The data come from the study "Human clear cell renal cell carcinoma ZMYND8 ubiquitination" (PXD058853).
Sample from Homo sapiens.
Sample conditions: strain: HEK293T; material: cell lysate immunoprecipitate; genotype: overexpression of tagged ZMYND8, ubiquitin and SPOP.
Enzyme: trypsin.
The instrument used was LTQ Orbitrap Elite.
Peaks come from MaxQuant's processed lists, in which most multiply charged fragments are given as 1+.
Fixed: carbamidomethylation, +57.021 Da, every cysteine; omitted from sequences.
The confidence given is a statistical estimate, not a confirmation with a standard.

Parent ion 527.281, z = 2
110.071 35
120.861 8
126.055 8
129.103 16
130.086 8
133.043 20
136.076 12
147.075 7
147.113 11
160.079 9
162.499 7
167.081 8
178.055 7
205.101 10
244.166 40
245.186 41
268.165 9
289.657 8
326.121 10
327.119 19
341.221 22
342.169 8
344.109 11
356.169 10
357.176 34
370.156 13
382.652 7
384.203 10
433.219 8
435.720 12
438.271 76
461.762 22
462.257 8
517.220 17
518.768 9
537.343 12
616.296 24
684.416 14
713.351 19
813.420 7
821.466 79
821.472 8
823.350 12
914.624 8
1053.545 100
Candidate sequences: {"MTHFVPPPK": 0.99}
Elemental formula: C50H76N12O11S; Calculated mass: 1052.5477 Da; Organism: Homo sapiens
Peak identities: 110.071 (imm(H)) | 129.103 (y1-H2O) | 130.086 (y1-NH3) | 147.113 (y1) | 205.101 (a2) | 244.166 (y2) | 341.221 (y3) | 357.176 (b6^2+) | 370.156 (b3) | 384.203 (HFV internal) | 438.271 (y4) | 461.762 (y8^2+) | 517.220 (b4) | 518.768 (precursor-NH3^2+) | 537.343 (y5) | 616.296 (b5) | 684.416 (y6) | 713.351 (b6) | 821.466 (y7)